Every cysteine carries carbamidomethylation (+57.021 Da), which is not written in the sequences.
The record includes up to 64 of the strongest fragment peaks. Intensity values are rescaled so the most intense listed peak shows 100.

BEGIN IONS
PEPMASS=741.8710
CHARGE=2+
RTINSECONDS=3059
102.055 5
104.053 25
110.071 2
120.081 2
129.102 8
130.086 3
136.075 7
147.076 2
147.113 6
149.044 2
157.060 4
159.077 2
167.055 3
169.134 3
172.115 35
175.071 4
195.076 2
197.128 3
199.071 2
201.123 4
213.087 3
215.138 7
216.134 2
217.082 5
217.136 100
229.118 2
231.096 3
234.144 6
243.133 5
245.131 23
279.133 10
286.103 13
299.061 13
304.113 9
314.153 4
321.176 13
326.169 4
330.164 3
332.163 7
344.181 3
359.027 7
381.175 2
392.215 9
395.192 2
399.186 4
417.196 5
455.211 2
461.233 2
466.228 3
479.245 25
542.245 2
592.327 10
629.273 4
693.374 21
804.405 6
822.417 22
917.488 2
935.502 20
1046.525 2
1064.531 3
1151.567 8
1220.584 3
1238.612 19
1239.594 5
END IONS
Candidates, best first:
1. MLSSEIETLSASSK [confident]
Modified residues: none | Molecular formula: C61H107N15O25S | Precursor error: -0.6 ppm | Explained intensity: 80% | Cleavages seen: 12 of 13 | Neutral mass: 1481.727 Da
Marked peaks: 102.055 (E immonium) | 104.053 (M immonium) | 129.102 (y1-18) | 130.086 (y1-17) | 147.076 (internal SS-28) | 147.113 (y1) | 157.060 (internal SS-18) | 159.077 (internal SA) | 175.071 (internal SS) | 197.128 (internal TL-18) | 199.071 (internal SE-18) | 201.123 (internal LS) | 213.087 (internal ET-18) | 215.138 (internal TL) | 216.134 (y2-18) | 217.082 (internal SE) | 217.136 (a2) | 231.096 (internal ET) | 234.144 (y2) | 243.133 (internal EI) | 245.131 (b2) | 286.103 (internal SSE-18) | 304.113 (internal SSE) | 314.153 (b3-18) | 321.176 (y3) | 326.169 (internal IET-18) | 330.164 (internal SEI) | 332.163 (b3) | 344.181 (internal IET) | 392.215 (y4) | 417.196 (internal LSSE) | 461.233 (y5-18) | 479.245 (y5) | 592.327 (y6) | 693.374 (y7) | 804.405 (y8-18) | 822.417 (y8) | 917.488 (y9-18) | 935.502 (y9) | 1046.525 (y10-18) | 1064.531 (y10) | 1151.567 (y11) | 1220.584 (y12-18) | 1238.612 (y12)

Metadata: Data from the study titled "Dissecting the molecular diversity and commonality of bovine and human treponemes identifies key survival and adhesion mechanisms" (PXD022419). Recorded for this sample: material: cell pellet. Digestion of the proteins employed trypsin. These spectra were measured on Q Exactive.